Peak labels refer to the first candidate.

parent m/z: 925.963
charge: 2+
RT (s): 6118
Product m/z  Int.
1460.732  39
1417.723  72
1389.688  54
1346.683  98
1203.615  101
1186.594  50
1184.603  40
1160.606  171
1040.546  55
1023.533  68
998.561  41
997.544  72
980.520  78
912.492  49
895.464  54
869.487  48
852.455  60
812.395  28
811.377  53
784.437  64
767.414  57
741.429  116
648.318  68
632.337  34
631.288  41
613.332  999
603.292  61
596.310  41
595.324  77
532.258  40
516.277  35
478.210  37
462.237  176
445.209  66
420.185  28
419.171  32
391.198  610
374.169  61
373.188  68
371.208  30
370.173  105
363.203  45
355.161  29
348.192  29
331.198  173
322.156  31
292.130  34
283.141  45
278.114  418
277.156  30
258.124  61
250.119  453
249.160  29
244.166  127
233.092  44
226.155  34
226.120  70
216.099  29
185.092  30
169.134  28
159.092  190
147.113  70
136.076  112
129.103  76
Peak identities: y6 613.332; b3 391.198; a2 250.119; b2 278.114; immonium W 159.092; b4 462.237; y3 331.198; y2 244.166; immonium Y 136.076; internal-PGQS 370.173; y10 1203.615; y6-H2O 595.324; y1-H2O 129.103; y1 147.113; b3-H2O 373.188; b5 648.318; y9-NH3 1023.533; b4-NH3 445.209; y7 784.437; internal-AW 258.124; b3-NH3 374.169; y7-NH3 767.414; y9 1040.546; y11 1389.688; y8-NH3 895.464; b6 811.377; y10-NH3 1186.594; y8 912.492; internal-PGQ 283.141; a3 363.203; b5-NH3 631.288; y6-NH3 596.310; y12 1460.732; internal-WYQ 478.210; y5 516.277; internal-YQ 292.130; y2-H2O 226.155; internal-YL 277.156; internal-LAW 371.208; internal-SP 185.092; internal-YLA 348.192; internal-YL-CO 249.160; internal-QS 216.099
Best hit: NYLAWYQQK[Carbamyl]PGQSPK
Assignment confidence: 0.90
Runners-up: none close
Mods: carbamylation on K9 | Elemental formula: C85H123N23O24 | Theoretical neutral mass: 1849.9111 Da | Share of listed intensity explained: 81% | Bonds covered: 12 of 14 | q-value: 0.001

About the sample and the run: Protease used: trypsin. Setup: Q Exactive HF, HCD.